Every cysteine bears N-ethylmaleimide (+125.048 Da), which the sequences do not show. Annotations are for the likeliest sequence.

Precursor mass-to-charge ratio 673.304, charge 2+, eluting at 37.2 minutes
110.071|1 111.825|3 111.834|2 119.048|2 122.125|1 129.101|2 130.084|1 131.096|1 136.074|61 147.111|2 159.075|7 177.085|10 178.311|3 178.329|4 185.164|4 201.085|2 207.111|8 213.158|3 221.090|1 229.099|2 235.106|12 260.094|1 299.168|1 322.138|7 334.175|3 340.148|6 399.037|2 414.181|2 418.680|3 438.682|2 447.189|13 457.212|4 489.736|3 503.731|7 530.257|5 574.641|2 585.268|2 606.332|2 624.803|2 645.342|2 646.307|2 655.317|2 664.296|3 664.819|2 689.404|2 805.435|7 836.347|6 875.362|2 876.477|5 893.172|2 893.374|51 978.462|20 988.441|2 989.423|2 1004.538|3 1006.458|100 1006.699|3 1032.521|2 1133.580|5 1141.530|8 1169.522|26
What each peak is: 177.085 y2 +AS, 340.148 y3 +Y, 457.212 b4, 836.347 b7 +SEY, 418.680 b7++, 893.374 b8 +G, 447.189 b8++, 1006.458 b9 +L, 503.731 b9++, 1169.522 b10 +Y, 585.268 b10++, 159.075 y2-H2O, 322.138 y3-H2O, 655.317 y6-H2O, 875.362 b8-H2O, 438.682 b8-NH3++, 988.441 b9-H2O, 989.423 b9-NH3, 978.462 a9, 1141.530 a10, 664.296 precursor-H2O++, 207.111 internal-YA-CO, 221.090 internal-YG, 235.106 internal-YA, 334.175 internal-YGL, 136.074 immonium Y
Candidate: RANDSEYGLYAS
Conf.: highly likely, 85%
Close rivals: other [less likely, 15%]
Mods: none
Calculated mass: 1344.5946 Da
Matched intensity: 81%
Cleavages seen: 5 of 11
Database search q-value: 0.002
Neutral mass: 1344.593 Da
Termini: one end was not made by the enzyme

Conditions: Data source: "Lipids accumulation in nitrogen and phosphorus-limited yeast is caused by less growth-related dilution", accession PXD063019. The study's record names Yarrowia lipolytica and Rhodotorula toruloides. Sample details: strain: IFO0880; material: cells; method: label-free data-dependent acquisition, Orbitrap Fusion Lumos. The peptides result from digestion with trypsin. The fragments were produced by HCD.